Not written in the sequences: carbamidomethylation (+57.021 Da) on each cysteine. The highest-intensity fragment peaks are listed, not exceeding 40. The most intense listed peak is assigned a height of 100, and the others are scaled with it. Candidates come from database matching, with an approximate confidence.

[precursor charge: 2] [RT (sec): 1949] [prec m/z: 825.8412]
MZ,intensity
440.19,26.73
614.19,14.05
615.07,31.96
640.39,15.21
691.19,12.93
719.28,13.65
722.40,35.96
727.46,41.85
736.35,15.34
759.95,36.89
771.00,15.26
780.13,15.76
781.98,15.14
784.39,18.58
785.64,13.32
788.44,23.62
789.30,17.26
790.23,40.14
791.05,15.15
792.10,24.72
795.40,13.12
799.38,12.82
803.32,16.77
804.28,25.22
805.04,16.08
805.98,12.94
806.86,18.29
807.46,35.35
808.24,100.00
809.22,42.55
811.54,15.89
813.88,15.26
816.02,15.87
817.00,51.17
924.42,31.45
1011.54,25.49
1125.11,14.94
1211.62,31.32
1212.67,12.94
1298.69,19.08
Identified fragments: 440.19: y5, 640.39: y7, 727.46: y8, 924.42: b9, 1011.54: b10, 1211.62: b12, 1298.69: b13, 817.00: precursor-18(2+), 1212.67: b12 isotope
Match: TGSCCGSTLSSLSYGGG
Chance of being right: 0.90
Mods: only the fixed ones
Molecular formula: C64H103N19O28S2
Calculated mass: 1649.6661 Da
Share of listed intensity explained: 26%
Bond coverage: 4 of 16
Source protein: Keratin-associated protein 2-3 (KRTAP2-3, P0C7H8)
Position in protein: 2-18
Observed mass: 1649.668 Da
Termini: one end was not made by the enzyme
Order not fixed by the main ion series: T1-L9, S11-L12, Y14-G17

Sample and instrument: Organism(s): Homo sapiens. Experimental condition: strain: HEK293T; material: nuclear extract; extract: Strep-Tactin pull-down. The peptides come from proteins digested with trypsin. The spectra come from Orbitrap Fusion Lumos, and fragmentation was by CID. The fragment scans are low resolution (about ±0.5 m/z).